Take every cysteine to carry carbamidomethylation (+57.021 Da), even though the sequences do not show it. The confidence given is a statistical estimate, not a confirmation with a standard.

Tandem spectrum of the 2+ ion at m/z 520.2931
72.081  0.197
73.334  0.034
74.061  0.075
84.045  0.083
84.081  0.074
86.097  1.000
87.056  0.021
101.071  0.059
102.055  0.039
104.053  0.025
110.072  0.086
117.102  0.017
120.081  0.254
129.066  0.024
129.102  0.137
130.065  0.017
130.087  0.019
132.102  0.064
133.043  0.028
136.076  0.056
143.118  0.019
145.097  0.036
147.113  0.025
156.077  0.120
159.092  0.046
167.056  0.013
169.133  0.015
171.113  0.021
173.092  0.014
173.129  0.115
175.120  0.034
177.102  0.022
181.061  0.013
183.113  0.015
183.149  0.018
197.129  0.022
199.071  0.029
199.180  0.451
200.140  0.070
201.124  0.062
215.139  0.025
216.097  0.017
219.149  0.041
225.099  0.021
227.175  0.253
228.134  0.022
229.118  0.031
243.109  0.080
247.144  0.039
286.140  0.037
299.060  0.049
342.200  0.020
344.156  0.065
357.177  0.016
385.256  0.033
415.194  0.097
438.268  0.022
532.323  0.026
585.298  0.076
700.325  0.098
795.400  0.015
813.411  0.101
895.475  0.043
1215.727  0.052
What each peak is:
y1 156.077
y2 243.109
y3 344.156
y4 415.194
y6 585.298
y7 700.325
y8 813.411
b2 227.175
y2-H2O 225.099
y8-H2O 795.400
a2 199.180
internal GI-CO 143.118
internal AT-CO 145.097
internal GI 171.113
internal AT 173.092
internal LD-CO 201.124
internal LD 229.118
internal LDG 286.140
internal LLD 342.200
internal DGIA 357.177
Imm-T 74.061
Imm-L/I 86.097
Imm-H 110.072
Top hit: LLLDGIATSH (99%)
PTMs: none
Molecular formula: C46H78N12O15
Calculated mass: 1038.5710 Da
Error: +0.7 ppm
Matched intensity: 59%
Bond coverage: 7 of 9
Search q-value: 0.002
Protein: Endophilin-B1 (NEMVEDRAFT_v1g169360, A7SDK8)
Location: 211-220
Neutral mass: 1038.572 Da
Cleavage: one end was not made by the enzyme
Order taken from the database: G5-I6

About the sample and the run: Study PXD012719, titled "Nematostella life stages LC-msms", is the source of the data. The analysed material came from Nematostella vectensis. Protease for the digest: trypsin. Tandem mass spectra were obtained on Q Exactive. Fragment m/z values are singly charged equivalents where a charge could be assigned, and as recorded otherwise.